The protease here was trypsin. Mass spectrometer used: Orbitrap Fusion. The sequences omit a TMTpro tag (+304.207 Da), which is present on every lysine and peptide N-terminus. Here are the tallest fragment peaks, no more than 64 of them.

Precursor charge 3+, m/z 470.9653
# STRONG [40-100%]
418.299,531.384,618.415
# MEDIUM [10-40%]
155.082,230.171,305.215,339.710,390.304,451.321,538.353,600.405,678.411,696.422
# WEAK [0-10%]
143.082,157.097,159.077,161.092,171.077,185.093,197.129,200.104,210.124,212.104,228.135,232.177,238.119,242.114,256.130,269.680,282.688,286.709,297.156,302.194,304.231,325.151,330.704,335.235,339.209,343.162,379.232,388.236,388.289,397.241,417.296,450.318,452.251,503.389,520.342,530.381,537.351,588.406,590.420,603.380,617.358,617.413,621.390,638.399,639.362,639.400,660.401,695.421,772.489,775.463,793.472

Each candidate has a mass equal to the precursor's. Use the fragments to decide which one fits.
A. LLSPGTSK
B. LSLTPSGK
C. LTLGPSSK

A fits best.

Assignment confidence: confident
Fragment assignments:
- 418.299: b1
- 531.384: b2
- 618.415: b3
- 451.321: y1
- 538.353: y2
- 305.215: whole tag
- 390.304: a1
- 600.405: b3-18
- 696.422: y4
- 155.082: int PG
- 678.411: y4-18
- 339.710: y4-18^2+
- 590.420: a3
- 388.236: y5-18^2+
- 639.400: y3
- 503.389: a2
- 256.130: int PGT
- 238.119: int PGT-18
- 775.463: y5-18
- 157.097: int SP-28
- 520.342: y2-18
- 772.489: b5
- 269.680: y2^2+
- 793.472: y5
- 242.114: int SPG
- 397.241: y5^2+
- 185.093: int SP
- 343.162: int SPGT
- 159.077: int GT
- 621.390: y3-18